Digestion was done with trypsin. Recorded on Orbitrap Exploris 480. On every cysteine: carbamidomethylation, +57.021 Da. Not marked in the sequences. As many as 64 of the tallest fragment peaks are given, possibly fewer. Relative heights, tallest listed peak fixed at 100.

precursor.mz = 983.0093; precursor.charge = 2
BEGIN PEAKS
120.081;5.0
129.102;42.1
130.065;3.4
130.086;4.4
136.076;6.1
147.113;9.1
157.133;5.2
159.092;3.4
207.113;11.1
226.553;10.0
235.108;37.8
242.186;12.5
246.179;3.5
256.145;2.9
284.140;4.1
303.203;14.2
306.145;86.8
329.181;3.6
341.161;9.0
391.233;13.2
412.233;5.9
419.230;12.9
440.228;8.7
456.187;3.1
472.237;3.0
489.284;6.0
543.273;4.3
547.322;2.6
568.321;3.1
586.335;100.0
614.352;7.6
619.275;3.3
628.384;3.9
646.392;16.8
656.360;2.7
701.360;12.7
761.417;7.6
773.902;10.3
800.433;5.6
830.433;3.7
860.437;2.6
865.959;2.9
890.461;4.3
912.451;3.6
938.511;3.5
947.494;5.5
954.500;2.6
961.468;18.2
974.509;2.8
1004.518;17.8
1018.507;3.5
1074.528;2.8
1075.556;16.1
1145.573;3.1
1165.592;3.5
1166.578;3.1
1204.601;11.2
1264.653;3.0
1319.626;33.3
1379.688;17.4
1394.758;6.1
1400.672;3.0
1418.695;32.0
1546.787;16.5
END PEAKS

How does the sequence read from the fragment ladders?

The precursor m/z of 983.0093 at charge 2+ translates to a neutral mass of 1964.004 Da.

y series, C-terminal end first, starting from the mass of water plus a proton (19.018):
y1 147.113: +128.095 = K
y2 246.179: +99.066 = V
y3 303.203: +57.024 = G
y4 489.284: +186.081 = W
y5 586.335: +97.051 = P
y6 701.360: +115.025 = D
y7 800.433: +99.073 = V
y8 947.494: +147.061 = F
y9 1004.518: +57.024 = G
y10 1075.556: +71.038 = A
y11 1204.601: +129.045 = E
y12 1319.626: +115.025 = D
y13 1418.695: +99.069 = V
y14 1546.787: +128.092 = K
Remainder from the last y ion to MH+: 418.22 = a stretch that the mass alone does not identify

b ions read from the N-terminal end; the starting point is a proton (1.007):
b2 235.108: +234.101 = a gap, perhaps A + Y, or F + S, or H + P
b3 306.145: +71.037 = A
b4 419.230: +113.085 = L/I
b5 547.322: +128.092 = K
b6 646.392: +99.070 = V
b7 761.417: +115.025 = D
b8 890.461: +129.044 = E
b ion 1018.507: +128.046 = a gap, perhaps Q, or A + G
b ion 1165.592: +147.085 = F
b ion 1264.653: +99.061 = V
b ion 1379.688: +115.035 = D

Result: [gap 234.101]ALKVDEAGFVDPWGVK, incomplete where a mass is shown. Leu and Ile weigh the same, so both are written L.

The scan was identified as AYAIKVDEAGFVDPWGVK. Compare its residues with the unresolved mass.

- AY: calculated 234.100, observed 234.101
Its calculated mass is 1964.004 Da, and the precursor gives 1964.004.

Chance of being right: 99%
Assignments: 586.335 -> y5+, 306.145 -> b3+, 129.102 -> y1-H2O+, 235.108 -> b2+, 1319.626 -> y12+, 1418.695 -> y13+, 1004.518 -> y9+, 1379.688 -> b13+, 646.392 -> b6+, 1546.787 -> y14+, 1075.556 -> y10+, 303.203 -> y3+, 391.233 -> a4+, 419.230 -> b4+, 701.360 -> y6+, 242.186 -> int. IK, 1204.601 -> y11+, 207.113 -> a2+, 773.902 -> y14++, 147.113 -> y1+, 341.161 -> int. PWG, 440.228 -> int. PWGV, 761.417 -> b7+, 136.076 -> Y immonium, 489.284 -> y4+, 800.433 -> y7+, 947.494 -> y8+, 120.081 -> F immonium, 130.086 -> y1-NH3+, 890.461 -> b8+, 284.140 -> int. PW, 628.384 -> b6-H2O+, 830.433 -> y15++, 246.179 -> y2+, 1018.507 -> b10+, 1165.592 -> b11+, 159.092 -> W immonium, 456.187 -> int. DPWG, 472.237 -> int. KVDE, 1400.672 -> y13-H2O+, 1264.653 -> b12+, 256.145 -> int. PW-CO, 865.959 -> y16++, 974.509 -> p-NH3++, 547.322 -> b5+